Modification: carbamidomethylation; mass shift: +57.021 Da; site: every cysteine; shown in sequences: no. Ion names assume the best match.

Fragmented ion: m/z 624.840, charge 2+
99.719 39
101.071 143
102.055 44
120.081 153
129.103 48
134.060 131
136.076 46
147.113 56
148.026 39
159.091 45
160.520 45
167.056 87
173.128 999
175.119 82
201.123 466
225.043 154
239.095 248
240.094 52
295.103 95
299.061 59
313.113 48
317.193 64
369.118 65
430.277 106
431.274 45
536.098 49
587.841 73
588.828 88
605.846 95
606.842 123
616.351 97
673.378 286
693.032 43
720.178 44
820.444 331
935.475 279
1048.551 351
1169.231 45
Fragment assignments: {"a2": 173.128, "b2": 201.123, "y9": 1048.551, "y7": 820.444, "y6": 673.378, "y8": 935.475, "imm F": 120.081, "y4": 430.277, "y5": 616.351, "y1": 175.119, "y3": 317.193, "imm W": 159.091}
Suggested sequence: TVLDFGWIAAR
Probability: 99%
PTMs: none
Elemental formula: C59H89N15O15
Explained intensity: 62%
Backbone bonds with an ion: 8 of 10
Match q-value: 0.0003
Measured neutral mass: 1247.665 Da
Order not shown by the fragments: T1-V2

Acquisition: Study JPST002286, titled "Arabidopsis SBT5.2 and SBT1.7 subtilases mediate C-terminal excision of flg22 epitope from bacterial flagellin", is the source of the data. Conditions of this sample: organism: Arabidopsis thaliana; strain: Columbia; material: native 2D gel piece of submerged culture medium; genotype: wild type; medium: B5 liquid medium with 1% sucrose; extract: in-gel Lys-C/trypsin digest. Enzymatic digestion was performed using trypsin. Spectra were acquired by HCD fragmentation; the instrument was Q Exactive.